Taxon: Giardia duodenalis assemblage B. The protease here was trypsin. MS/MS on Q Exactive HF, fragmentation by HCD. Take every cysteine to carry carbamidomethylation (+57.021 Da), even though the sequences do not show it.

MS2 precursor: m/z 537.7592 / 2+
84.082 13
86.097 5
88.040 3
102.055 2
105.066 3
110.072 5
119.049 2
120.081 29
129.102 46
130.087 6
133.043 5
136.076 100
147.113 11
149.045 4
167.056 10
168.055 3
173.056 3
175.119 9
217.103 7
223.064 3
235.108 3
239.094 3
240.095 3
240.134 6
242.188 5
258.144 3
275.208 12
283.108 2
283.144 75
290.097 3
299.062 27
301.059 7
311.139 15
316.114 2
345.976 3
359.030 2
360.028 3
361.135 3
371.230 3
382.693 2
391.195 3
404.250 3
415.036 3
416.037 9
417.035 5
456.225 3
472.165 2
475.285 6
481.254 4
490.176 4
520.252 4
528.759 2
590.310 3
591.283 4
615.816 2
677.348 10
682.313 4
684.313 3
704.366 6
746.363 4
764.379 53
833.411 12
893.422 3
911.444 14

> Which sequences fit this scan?
YFSSDAEKK - 99%

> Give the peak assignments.
147.113 y1, 275.208 y2, 404.250 y3, 475.285 y4, 590.310 y5, 677.348 y6, 764.379 y7, 382.693 y7++, 911.444 y8, 456.225 y8++, 311.139 b2, 129.102 y1-H2O, 130.087 y1-NH3, 746.363 y7-H2O, 283.144 a2, 235.108 FS internal, 240.134 EK-H2O internal, 258.144 EK internal, 290.097 SSD internal, 316.114 DAE internal, 361.135 SSDA internal, 84.082 Imm-K-NH3, 88.040 Imm-D, 102.055 Imm-E, 120.081 Imm-F, 136.076 Imm-Y

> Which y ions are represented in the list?
y1, y2, y3, y4, y5, y6, y7 and y8.